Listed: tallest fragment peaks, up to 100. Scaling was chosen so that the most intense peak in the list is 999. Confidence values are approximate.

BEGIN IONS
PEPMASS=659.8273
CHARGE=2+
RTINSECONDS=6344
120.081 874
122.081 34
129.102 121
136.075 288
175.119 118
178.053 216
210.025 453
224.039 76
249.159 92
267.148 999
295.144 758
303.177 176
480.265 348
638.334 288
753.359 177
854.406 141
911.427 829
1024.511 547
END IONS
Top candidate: FFLGTDSAPHAR
Confidence in the match: 0.99
Close rivals: -
Calculated monoisotopic mass: 1317.6466 Da
Error: -5.0 ppm
Bond coverage: 7 of 11
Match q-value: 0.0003
Protein: Dihydroorotase (pyrC, Q88NW7)
Precursor neutral mass: 1317.640 Da
Order taken from the database: S7-A8, P9-A11
What each peak is: 267.148 a2, 120.081 immonium F, 911.427 y9, 295.144 b2, 1024.511 y10, 480.265 y4, 638.334 y6, 753.359 y7, 854.406 y8, 175.119 y1

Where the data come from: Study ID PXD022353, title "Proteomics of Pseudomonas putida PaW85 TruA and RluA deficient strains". Species of origin: Pseudomonas putida KT2440. Sample conditions: strain: PaW85 (KT2440 isogenic); material: whole cells; genotype: truA deletion; medium: M9 glucose + casamino acids; time: mid-log phase. The sample was digested using trypsin. The mass spectrometer was LTQ Orbitrap XL.